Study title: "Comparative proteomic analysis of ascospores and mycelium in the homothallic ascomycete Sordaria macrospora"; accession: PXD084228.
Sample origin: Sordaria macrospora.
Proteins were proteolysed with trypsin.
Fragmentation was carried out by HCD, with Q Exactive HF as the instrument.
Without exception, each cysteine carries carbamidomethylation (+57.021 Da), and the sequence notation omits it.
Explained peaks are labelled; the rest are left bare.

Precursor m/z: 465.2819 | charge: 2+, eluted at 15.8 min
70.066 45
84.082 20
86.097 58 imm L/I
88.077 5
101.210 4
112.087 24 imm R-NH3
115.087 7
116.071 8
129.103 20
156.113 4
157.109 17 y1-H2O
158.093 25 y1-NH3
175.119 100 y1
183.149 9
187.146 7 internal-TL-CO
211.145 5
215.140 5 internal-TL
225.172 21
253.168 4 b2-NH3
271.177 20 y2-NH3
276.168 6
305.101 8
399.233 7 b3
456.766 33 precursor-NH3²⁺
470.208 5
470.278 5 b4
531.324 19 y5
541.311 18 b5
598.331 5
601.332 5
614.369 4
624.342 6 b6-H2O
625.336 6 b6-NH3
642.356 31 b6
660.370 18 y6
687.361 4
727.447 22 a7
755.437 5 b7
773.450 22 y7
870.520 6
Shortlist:
1. RLEAATLR, 99%
Formula: C39H72N14O12
Precursor error: +4.1 ppm
Intensity explained: 70%
Bond coverage: 7 of 7
Protein match: Adenylyl cyclase-associated protein (SMACR_01847, A0A8S9A8E0)
Residues: 15-22
Taxon: Sordaria macrospora
Observed mass: 928.549 Da